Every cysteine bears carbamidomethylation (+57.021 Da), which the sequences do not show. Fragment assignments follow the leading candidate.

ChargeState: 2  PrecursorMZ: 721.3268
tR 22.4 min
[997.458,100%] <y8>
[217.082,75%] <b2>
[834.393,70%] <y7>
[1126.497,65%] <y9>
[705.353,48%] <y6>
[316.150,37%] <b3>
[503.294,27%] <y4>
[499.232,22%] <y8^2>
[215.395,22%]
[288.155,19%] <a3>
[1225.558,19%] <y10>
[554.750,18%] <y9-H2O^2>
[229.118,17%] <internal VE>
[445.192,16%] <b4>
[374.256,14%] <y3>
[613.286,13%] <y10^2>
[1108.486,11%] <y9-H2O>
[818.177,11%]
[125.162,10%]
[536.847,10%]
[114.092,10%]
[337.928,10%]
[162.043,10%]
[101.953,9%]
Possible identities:
  TDVEYESDEKAR (99%)
Formula: C59H92N16O26
Calculated mass: 1440.6369 Da
Precursor error: +1.5 ppm
Intensity explained: 86%
Neutral mass: 1440.639 Da
Order not fixed by the main ion series: T1-D2, S7-D8, K10-R12

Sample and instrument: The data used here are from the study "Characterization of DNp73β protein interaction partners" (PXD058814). The material is from Homo sapiens. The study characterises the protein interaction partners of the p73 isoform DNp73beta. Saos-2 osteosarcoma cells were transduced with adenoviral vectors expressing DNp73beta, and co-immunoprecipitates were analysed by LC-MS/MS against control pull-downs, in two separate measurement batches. The protease here was trypsin. Which instrument and fragmentation? Q Exactive HF and HCD.